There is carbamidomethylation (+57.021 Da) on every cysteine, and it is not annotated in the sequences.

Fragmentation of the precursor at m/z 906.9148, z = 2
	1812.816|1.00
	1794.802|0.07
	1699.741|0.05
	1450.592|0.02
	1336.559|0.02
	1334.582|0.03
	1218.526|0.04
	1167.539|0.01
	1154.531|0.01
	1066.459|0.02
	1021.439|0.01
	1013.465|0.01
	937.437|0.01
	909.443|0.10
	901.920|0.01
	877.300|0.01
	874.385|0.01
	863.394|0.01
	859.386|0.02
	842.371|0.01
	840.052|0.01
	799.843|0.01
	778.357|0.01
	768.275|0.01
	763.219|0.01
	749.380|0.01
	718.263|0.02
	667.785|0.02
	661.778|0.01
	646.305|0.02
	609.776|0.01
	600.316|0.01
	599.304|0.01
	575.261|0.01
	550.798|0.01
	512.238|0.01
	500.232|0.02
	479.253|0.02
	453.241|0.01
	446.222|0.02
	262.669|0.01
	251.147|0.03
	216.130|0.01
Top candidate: IHIDPESQDCSPATSR (0.65)
Neutral mass: 1811.815 Da
Fragment matches:
	1812.816|1.00 prec
	1794.802|0.07 none
	1699.741|0.05 y15
	1450.592|0.02 none
	1336.559|0.02 none
	1334.582|0.03 y12
	1218.526|0.04 none
	1167.539|0.01 none
	1154.531|0.01 none
	1066.459|0.02 none
	1021.439|0.01 y9
	1013.465|0.01 none
	937.437|0.01 none
	909.443|0.10 none
	901.920|0.01 none
	877.300|0.01 none
	874.385|0.01 none
	863.394|0.01 none
	859.386|0.02 none
	842.371|0.01 none
	840.052|0.01 none
	799.843|0.01 none
	778.357|0.01 y7
	768.275|0.01 none
	763.219|0.01 none
	749.380|0.01 none
	718.263|0.02 none
	667.785|0.02 y12 2+
	661.778|0.01 none
	646.305|0.02 none
	609.776|0.01 none
	600.316|0.01 y6-H2O
	599.304|0.01 none
	575.261|0.01 none
	550.798|0.01 none
	512.238|0.01 none
	500.232|0.02 none
	479.253|0.02 b4
	453.241|0.01 none
	446.222|0.02 none
	262.669|0.01 none
	251.147|0.03 b2
	216.130|0.01 none

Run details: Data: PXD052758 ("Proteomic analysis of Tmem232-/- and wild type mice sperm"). Sample origin: Mus musculus. Sample details: material: sperm from caudal epididymis; time: 8 weeks old; multiplexed genotypes: Tmem232 knockout and wild type. The proteins were cleaved with trypsin. Spectrometer: timsTOF Pro. The software merged each recognised isotope cluster into one peak at charge 1.